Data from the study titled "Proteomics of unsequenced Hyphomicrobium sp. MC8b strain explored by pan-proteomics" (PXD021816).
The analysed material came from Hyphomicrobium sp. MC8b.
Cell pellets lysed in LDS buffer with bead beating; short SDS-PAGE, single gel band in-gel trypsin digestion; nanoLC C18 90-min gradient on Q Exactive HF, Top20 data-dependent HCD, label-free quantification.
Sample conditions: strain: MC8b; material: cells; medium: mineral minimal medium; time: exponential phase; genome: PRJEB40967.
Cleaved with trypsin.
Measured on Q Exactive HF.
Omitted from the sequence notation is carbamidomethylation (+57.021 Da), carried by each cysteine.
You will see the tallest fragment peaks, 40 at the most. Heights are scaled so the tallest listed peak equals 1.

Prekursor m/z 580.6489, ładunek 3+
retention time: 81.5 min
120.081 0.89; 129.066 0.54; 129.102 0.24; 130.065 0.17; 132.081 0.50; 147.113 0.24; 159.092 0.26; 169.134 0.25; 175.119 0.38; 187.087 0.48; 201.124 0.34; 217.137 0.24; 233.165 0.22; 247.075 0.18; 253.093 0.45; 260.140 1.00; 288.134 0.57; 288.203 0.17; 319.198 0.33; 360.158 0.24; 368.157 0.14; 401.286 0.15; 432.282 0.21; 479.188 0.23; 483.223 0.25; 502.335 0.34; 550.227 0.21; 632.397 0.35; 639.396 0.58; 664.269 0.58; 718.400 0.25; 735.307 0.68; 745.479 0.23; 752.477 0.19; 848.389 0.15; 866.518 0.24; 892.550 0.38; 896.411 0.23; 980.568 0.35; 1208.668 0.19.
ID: ADPEANHIFLSLLTAK (0.90)
Modified residues: none
Calculated monoisotopic mass: 1738.9254 Da
Share of listed intensity explained: 31%
From protein: Bifunctional uridylyltransferase/uridylyl-removing enzyme (glnD, N0BAC5)
Neutral mass: 1738.925 Da
Stretches of unproven order: A1-H7, S11-L12, T14-A15
Labelled peaks: 147.113 y1, 319.198 y3, 432.282 y4, 632.397 y6, 745.479 y7, 892.550 y8, 735.307 b7, 368.157 b7(2+), 848.389 b8, 129.102 y1-H2O, 201.124 y2-NH3, 120.081 Imm-F